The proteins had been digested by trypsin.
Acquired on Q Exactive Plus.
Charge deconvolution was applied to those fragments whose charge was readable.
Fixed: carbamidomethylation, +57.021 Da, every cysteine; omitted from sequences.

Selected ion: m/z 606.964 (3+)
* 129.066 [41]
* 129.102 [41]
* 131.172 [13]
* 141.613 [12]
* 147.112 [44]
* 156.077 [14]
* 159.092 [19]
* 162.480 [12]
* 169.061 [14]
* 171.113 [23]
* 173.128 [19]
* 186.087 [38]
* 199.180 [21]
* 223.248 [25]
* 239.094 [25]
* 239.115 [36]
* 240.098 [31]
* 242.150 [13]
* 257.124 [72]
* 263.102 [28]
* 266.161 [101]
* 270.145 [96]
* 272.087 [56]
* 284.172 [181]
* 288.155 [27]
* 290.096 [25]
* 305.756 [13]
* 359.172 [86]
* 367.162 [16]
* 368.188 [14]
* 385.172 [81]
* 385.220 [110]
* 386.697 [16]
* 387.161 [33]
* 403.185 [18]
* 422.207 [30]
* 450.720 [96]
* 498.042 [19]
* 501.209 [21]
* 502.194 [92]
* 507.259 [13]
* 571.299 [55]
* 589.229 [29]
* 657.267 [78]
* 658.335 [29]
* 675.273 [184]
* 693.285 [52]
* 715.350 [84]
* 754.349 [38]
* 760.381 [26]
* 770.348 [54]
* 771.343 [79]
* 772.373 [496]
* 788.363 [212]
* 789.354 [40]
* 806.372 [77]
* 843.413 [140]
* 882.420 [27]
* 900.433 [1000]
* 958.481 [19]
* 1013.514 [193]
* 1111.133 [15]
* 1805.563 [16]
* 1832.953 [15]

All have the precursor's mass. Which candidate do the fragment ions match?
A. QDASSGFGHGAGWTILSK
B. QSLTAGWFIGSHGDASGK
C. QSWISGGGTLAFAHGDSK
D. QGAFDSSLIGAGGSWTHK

(D)
The b and y ions that match come to 2 for A, 2 for B, 1 for C and 18 for D.

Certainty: 0.99
Annotated peaks: internal GA 129.066 | y1-18 129.102 | y1 147.112 | Imm-W 159.092 | b2-17 169.061 | internal IG 171.113 | b2 186.087 | b3-18 239.115 | b3-17 240.098 | internal IGA 242.150 | b3 257.124 | internal FD 263.102 | y2-18 266.161 | internal SSL-18 270.145 | internal DSS-18 272.087 | y2 284.172 | internal SSL 288.155 | internal DSS 290.096 | y3-17 368.188 | y3 385.220 | y7^2 386.697 | b4-17 387.161 | internal DSSL 403.185 | y8^2 422.207 | y9^2 450.720 | b5-18 501.209 | b5-17 502.194 | y10^2 507.259 | y4 571.299 | b6-17 589.229 | y5 658.335 | b7-18 675.273 | b7 693.285 | y6 715.350 | y7 772.373 | b8-18 788.363 | b8 806.372 | y8 843.413 | y9-18 882.420 | y9 900.433 | y10 1013.514